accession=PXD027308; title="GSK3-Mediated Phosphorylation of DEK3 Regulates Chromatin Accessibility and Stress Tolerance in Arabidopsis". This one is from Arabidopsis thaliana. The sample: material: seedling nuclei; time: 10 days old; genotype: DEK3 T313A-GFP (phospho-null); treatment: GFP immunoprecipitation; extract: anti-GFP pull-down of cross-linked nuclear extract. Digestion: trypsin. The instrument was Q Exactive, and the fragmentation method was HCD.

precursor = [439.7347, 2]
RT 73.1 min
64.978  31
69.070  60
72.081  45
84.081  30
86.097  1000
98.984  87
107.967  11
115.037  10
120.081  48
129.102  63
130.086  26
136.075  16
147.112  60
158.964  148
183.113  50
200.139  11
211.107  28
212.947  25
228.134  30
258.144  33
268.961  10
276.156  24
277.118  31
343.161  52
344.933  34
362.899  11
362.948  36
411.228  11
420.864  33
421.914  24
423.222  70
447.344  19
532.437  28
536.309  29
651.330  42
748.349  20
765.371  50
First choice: LNDLEFK [tentative, 45%]; LNDIEFK [tentative, 45%]
Observed mass: 877.455 Da
Explained peaks, assuming the first: 147.112 y1, 423.222 y3, 536.309 y4, 651.330 y5, 765.371 y6, 228.134 b2, 343.161 b3, 129.102 y1-H2O, 130.086 y1-NH3, 748.349 y6-NH3, 211.107 b2-NH3, 200.139 a2, 277.118 int(EF), 84.081 Imm-K-NH3, 86.097 Imm-L/I, 120.081 Imm-F